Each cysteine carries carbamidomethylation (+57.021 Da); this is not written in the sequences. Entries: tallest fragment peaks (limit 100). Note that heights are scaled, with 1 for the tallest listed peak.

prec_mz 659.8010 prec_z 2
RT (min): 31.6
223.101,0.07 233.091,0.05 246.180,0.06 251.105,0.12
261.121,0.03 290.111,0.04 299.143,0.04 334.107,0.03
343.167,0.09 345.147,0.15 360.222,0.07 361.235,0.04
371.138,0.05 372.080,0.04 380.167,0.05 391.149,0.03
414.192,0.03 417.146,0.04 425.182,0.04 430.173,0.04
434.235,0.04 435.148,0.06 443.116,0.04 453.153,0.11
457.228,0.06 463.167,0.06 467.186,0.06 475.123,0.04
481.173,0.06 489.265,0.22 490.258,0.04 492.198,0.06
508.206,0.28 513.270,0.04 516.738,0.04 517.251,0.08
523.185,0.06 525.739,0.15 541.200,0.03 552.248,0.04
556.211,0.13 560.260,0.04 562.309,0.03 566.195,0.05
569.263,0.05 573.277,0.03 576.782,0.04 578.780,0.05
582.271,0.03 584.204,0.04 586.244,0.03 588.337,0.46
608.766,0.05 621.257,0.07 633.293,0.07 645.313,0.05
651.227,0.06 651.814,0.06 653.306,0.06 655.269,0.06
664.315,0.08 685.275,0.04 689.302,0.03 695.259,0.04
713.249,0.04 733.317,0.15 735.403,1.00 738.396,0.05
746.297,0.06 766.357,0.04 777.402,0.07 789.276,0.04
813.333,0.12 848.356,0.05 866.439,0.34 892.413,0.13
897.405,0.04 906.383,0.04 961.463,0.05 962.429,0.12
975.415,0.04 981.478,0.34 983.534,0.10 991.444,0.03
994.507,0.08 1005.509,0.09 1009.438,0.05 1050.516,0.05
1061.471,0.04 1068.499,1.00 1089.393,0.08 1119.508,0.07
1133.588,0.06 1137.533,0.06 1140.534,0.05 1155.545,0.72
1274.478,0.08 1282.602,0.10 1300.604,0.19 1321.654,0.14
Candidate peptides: {"YSSDMFVENVK": "99%"}
Formula: C58H87N13O20S | Error: -2.8 ppm | Explained intensity: 49% | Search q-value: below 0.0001 | Protein's organism: Flavobacterium johnsoniae | Precursor neutral mass: 1317.587 Da | Residues the ladder does not order: V10-K11
Assigned peaks: y(2) 246.180, y(3) 360.222, y(4) 489.265, y(5) 588.337, y(6) 735.403, y(7) 866.439, y(8) 981.478, y(9) 1068.499, y(10) 1155.545, b(2) 251.105, b(4) 453.153, b(5) 584.204, y(10)-H2O 1137.533, y(10)-H2O(2+) 569.263, b(2)-H2O 233.091, b(4)-H2O 435.148, b(5)-H2O 566.195, b(6)-H2O 713.249, internal SDM 334.107, internal SDMF 481.173

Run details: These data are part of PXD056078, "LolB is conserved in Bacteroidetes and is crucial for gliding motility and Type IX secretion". The biological source of the sample is Flavobacterium johnsoniae. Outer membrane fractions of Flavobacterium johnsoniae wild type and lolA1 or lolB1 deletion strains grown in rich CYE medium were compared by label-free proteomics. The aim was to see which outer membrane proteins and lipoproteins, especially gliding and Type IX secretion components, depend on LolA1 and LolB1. enzyme=trypsin. Measurements were performed with timsTOF Pro as the instrument.